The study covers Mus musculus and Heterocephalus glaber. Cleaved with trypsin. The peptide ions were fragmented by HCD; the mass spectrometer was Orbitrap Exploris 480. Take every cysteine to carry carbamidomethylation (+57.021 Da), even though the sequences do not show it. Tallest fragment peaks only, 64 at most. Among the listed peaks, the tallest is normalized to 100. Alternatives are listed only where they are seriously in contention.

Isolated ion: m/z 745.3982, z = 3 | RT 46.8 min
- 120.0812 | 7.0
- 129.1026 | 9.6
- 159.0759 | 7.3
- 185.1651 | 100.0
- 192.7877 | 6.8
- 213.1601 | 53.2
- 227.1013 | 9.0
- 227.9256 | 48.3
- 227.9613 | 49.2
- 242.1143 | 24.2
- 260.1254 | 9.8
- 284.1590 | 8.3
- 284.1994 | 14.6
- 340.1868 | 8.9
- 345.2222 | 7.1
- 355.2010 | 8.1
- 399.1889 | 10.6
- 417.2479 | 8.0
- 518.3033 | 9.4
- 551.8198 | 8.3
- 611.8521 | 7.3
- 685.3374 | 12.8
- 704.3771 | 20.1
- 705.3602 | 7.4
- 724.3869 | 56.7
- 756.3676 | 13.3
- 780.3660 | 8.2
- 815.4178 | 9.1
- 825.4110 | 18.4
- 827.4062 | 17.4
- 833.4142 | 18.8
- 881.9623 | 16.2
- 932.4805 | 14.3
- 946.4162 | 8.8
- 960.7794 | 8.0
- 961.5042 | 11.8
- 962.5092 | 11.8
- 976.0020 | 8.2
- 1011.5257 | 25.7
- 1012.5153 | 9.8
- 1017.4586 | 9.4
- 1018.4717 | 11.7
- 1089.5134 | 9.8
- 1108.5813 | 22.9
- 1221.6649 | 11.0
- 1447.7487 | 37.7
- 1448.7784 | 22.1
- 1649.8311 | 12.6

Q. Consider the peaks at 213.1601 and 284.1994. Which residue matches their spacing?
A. It works out to 71.0393, which fits alanine (A) (residue mass 71.0371).

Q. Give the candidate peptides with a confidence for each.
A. IVASTLSDPELFKEWTGNVK (0.99)

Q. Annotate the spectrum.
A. 120.0812 (F immonium), 129.1026 (y1-H2O), 159.0759 (internal-AS), 185.1651 (a2), 213.1601 (b2), 242.1143 (internal-AST-H2O), 260.1254 (internal-AST), 284.1994 (b3), 340.1868 (internal-PEL), 417.2479 (y4), 518.3033 (y5), 704.3771 (y6), 724.3869 (y12^2), 815.4178 (y7-H2O), 825.4110 (y14^2), 833.4142 (y7), 881.9623 (y15^2), 932.4805 (y16^2), 961.5042 (y8), 962.5092 (y8 isotope), 976.0020 (y17^2), 1011.5257 (y18^2), 1108.5813 (y9), 1221.6649 (y10), 1447.7487 (y12), 1649.8311 (y14)

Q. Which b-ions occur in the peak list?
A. b2 and b3.

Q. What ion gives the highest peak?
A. Peak m/z 185.1651 -> a2: the first 2 residues (IV), charge 1+, minus CO.